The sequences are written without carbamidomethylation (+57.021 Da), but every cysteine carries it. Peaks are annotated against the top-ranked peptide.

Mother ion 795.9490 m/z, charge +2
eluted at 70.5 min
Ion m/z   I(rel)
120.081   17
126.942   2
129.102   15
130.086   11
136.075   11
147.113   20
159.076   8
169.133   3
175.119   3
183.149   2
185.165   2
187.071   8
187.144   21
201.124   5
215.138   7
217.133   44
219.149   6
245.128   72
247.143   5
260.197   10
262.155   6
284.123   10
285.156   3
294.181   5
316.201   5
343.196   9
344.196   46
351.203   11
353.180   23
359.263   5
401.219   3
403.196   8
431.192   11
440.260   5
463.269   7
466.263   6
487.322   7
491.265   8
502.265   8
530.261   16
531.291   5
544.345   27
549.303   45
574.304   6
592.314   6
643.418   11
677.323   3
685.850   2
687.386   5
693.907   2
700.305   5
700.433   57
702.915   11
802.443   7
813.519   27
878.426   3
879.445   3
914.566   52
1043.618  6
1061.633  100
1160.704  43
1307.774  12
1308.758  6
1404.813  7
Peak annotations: 147.113 -> y1 | 260.197 -> y2 | 359.263 -> y3 | 487.322 -> y4 | 544.345 -> y5 | 643.418 -> y6 | 700.433 -> y7 | 813.519 -> y8 | 914.566 -> y9 | 1061.633 -> y10 | 1160.704 -> y11 | 1307.774 -> y12 | 1404.813 -> y13 | 702.915 -> y13++ | 187.071 -> b2 | 284.123 -> b3 | 431.192 -> b4 | 530.261 -> b5 | 677.323 -> b6 | 129.102 -> y1-H2O | 130.086 -> y1-NH3 | 1043.618 -> y10-H2O | 693.907 -> y13-H2O++ | 159.076 -> a2 | 403.196 -> a4 | 502.265 -> a5 | 187.144 -> int(TL-CO) | 215.138 -> int(TL) | 217.133 -> int(PF-CO) | 219.149 -> int(FV-CO) | 245.128 -> int(PF) | 247.143 -> int(FV) | 285.156 -> int(VGQ) | 344.196 -> int(PFV) | 491.265 -> int(PFVF) | 592.314 -> int(PFVFT) | 120.081 -> imm(F)
Candidates:
1. GEPFVFTLGVGQVIK (0.99)
Chemical formula: C76H119N17O20; Explained intensity: 79%; Bonds covered: 13 of 14; From protein: peptidylprolyl isomerase (FKBP2, A0A2B4SCP3); Organism: Stylophora pistillata; Order not fixed by the main ion series: G1-E2

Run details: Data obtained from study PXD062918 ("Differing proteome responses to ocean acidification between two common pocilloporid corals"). The sample analysed here came from Stylophora pistillata. Sample conditions: material: whole body tissue; treatment: seawater pCO2 ~940 ppm; time: 62 days; medium: seawater at 28 C; method: Q Exactive HF, label-free. The protein sample was treated with trypsin for digestion. Fragmentation technique: HCD.